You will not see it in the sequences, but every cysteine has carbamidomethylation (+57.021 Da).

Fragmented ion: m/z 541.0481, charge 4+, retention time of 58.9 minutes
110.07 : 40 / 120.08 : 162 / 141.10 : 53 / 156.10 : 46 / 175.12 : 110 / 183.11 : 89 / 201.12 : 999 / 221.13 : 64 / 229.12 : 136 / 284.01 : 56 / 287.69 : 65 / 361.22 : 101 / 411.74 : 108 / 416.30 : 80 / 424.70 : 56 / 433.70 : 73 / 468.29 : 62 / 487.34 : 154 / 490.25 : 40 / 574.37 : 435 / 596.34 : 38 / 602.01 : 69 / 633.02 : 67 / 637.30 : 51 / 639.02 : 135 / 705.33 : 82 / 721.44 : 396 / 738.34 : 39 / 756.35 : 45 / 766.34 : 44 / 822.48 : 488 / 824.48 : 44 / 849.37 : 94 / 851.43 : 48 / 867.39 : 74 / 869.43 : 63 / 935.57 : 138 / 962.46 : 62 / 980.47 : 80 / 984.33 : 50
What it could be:
1) DLQTSTHVETLLTFSALKR picked at isotope +1 90%
PTMs: none | Formula: C95H158N26O31 | Monoisotopic mass: 2159.1586 Da | Explained intensity: 71% | Cleavages seen: 9 of 18 | Organism: Homo sapiens | Precursor neutral mass: 2160.163 Da (M+1 peak) | Residues the ladder does not order: D1-L2, T4-L11, L17-K18
Peak assignments:
175.12 y1
416.30 y3
487.34 y4
574.37 y5
287.69 y5++
721.44 y6
361.22 y6++
822.48 y7
411.74 y7++
935.57 y8
468.29 y8++
602.01 y16+++
229.12 b2
766.34 b7-NH3
201.12 a2
110.07 imm. H
120.08 imm. F

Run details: Species of origin: Homo sapiens. The proteins had been digested by trypsin. Peptide fragmentation: HCD.